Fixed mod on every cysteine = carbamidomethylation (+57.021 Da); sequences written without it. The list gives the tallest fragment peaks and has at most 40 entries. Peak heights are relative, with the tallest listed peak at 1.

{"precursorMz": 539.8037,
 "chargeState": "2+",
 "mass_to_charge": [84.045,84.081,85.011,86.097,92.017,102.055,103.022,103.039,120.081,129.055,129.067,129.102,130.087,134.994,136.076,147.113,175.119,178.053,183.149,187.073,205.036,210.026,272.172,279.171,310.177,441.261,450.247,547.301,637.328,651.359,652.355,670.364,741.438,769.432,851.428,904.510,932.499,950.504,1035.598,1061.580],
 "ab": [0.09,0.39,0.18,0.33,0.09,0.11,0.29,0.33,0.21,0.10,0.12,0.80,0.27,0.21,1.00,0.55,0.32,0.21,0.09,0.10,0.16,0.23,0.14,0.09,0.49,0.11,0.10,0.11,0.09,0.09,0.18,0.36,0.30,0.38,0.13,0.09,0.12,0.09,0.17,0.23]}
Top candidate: (+43.01)-RLQTQVYK [leaning, 75%]
Neutral mass: 1077.593 Da
What each peak is: 136.076 imm Y, 129.102 y1-H2O, 147.113 y1, 310.177 y2, 84.081 imm K-NH3, 769.432 b6, 670.364 b5, 86.097 imm L/I, 741.438 a6, 130.087 y1-NH3, 652.355 b5-H2O, 932.499 b7, 441.261 b3, 84.045 imm Q-NH3

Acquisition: The study's record names Chlamydomonas reinhardtii and Saccharomyces cerevisiae. The sample: material: cell lysate; medium: full medium with 2% glucose; extract: GFP-Trap co-immunoprecipitation, on-bead tryptic digest. The proteins had been digested by trypsin. Run on Q Exactive HF. Peaks come from MaxQuant's processed lists, in which most multiply charged fragments are given as 1+.